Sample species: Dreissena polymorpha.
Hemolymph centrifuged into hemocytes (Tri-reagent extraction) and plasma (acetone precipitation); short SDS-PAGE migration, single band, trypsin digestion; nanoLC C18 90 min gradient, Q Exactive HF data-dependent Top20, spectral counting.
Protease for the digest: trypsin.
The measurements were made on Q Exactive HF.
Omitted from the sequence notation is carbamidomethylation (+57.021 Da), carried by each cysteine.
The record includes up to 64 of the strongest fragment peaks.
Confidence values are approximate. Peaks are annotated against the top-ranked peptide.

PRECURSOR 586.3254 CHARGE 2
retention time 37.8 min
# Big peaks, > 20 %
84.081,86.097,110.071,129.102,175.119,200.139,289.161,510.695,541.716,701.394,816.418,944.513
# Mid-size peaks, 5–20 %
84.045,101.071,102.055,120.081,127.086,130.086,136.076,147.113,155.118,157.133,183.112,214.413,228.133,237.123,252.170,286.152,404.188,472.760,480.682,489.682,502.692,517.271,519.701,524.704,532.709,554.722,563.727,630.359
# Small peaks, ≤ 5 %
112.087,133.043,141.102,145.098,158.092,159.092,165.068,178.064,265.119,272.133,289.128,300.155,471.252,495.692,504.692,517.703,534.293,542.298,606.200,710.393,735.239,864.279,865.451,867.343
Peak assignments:
84.081 immonium K-NH3
86.097 immonium L/I
112.087 immonium R-NH3
158.092 y1-NH3
175.119 y1
200.139 a2
228.133 b2
272.133 y2-NH3
289.161 y2
300.155 int DAL
404.188 y3
471.252 b4
472.760 y8++
517.271 y4
630.359 y5
701.394 y6
816.418 y7
944.513 y8
Peptide: NLKDALIDNR
Estimated confidence: near certain
Elemental formula: C49H86N16O17 | Mass error: +0.5 ppm | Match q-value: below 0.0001 | Observed mass: 1170.636 Da | Residues whose order the peaks leave open: N1-L2